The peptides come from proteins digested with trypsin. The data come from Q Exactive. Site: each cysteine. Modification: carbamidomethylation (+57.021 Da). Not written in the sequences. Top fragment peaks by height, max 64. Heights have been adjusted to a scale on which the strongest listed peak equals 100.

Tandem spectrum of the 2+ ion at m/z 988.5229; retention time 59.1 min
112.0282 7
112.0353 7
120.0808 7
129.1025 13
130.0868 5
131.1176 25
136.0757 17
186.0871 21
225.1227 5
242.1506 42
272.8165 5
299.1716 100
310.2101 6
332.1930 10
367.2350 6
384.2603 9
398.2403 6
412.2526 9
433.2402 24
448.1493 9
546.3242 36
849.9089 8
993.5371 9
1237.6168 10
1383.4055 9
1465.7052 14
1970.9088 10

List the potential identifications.
IQGLVDLDENGYILTNAK 99%

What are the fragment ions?
mz,ion
129.1025,y1-18
130.0868,y1-17
136.0757,imm Y
186.0871,int(QG)
225.1227,b2-17
242.1506,b2
299.1716,b3
332.1930,y3
384.2603,a4
398.2403,int(QGLV)
412.2526,b4
433.2402,y4
546.3242,y5
993.5371,y9
1237.6168,y11
1465.7052,y13

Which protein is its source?
Thioredoxin reductase (trxB, S6A3N3, Treponema pedis), residues 249 to 266.